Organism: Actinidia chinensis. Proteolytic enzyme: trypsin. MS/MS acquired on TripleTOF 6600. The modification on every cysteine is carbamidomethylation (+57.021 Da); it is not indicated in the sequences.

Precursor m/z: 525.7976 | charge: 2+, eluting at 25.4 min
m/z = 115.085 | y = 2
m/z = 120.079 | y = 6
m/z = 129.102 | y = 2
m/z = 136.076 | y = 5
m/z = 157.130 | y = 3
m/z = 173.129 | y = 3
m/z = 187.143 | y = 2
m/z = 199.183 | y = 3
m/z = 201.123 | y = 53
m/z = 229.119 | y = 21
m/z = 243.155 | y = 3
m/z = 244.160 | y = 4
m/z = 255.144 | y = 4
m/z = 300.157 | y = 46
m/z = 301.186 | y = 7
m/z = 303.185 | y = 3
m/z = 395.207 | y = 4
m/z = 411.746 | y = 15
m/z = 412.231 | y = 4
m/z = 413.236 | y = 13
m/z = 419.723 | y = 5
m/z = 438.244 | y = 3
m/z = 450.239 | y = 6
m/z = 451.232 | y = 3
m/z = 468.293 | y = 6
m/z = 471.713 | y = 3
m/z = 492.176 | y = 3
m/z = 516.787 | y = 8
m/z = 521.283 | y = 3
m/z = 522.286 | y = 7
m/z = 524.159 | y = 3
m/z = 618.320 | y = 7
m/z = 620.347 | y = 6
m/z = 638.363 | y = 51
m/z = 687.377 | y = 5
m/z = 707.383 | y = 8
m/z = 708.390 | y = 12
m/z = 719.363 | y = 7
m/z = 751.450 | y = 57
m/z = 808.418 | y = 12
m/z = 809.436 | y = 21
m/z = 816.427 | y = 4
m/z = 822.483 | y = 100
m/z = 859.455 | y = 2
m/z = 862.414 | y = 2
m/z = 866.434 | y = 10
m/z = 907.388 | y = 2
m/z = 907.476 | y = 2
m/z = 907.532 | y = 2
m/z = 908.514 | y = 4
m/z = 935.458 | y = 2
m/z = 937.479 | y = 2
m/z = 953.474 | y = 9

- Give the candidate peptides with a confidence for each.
  DLALISHGPK
Estimated confidence: 99%
Runners-up: n/a

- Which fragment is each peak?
  301.186 -> y3; 438.244 -> y4; 638.363 -> y6; 751.450 -> y7; 822.483 -> y8; 411.746 -> y8^2+; 468.293 -> y9^2+; 229.119 -> b2; 300.157 -> b3; 413.236 -> b4; 129.102 -> y1-H2O; 620.347 -> y6-H2O; 201.123 -> a2; 516.787 -> precursor-H2O^2+; 395.207 -> int ISHG

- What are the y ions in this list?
  y3, y4, y6, y7, y8 and y9.